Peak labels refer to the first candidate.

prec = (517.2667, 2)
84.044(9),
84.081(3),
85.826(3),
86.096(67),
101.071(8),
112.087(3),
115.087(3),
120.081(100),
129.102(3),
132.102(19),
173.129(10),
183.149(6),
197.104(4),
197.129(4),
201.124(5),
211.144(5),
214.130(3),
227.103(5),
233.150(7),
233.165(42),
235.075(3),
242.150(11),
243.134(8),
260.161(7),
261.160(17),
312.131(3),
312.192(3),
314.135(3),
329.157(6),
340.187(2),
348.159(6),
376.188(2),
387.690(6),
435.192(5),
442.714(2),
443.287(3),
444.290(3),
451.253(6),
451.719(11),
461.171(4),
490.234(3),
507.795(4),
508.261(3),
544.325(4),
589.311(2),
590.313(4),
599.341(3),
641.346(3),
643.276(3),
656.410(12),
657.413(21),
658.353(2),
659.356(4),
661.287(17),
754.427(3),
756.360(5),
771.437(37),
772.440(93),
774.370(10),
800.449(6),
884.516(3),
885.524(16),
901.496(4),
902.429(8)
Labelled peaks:
86.096: L/I immonium
132.102: y1
661.287: b6
242.150: y2-H2O
173.129: a2
774.370: b7
84.044: E-H2O immonium
101.071: Q immonium
902.429: b8
243.134: y2-NH3
260.161: y2
348.159: b3
201.124: b2
435.192: b4
756.360: b7-H2O
461.171: int M[Oxidation]SPE
508.261: prec-H2O++
643.276: b6-H2O
599.341: y5
314.135: int SPE
340.187: int PEI
Possible sequences:
* SIM[Oxidation]SPEIQL (prob. 99%)
Modifications: oxidation on M3 | Formula: C44H76N10O16S | Bond coverage: 6 of 8 | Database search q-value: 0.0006 | Protein: Protein capicua homolog (CIC, Q96RK0) | Species: Homo sapiens | Measured neutral mass: 1032.519 Da | Order taken from the database: S1-I2, P5-E6
Looks chimeric with: FLDGRPLTL (2+), giving y2 233.150, b2 261.160, b3 376.188, y4 443.287, b5 589.311, y6 656.410, y7 771.437, y8 884.516

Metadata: The origin of the sample is Homo sapiens. Sample details: run type: fraction series; strain: SK-N-MC expressing HLA-A*02:01; material: cells; health: Ewing sarcoma; treatment: interferon gamma; dose: 100 IU/mL; time: 24 h; extract: HLA class I peptides (bb7.2 immunoprecipitation); fraction: 5. The peptides under study were measured in the absence of a protease digestion step. For these measurements the instrument was Orbitrap Fusion and fragmentation was done by HCD.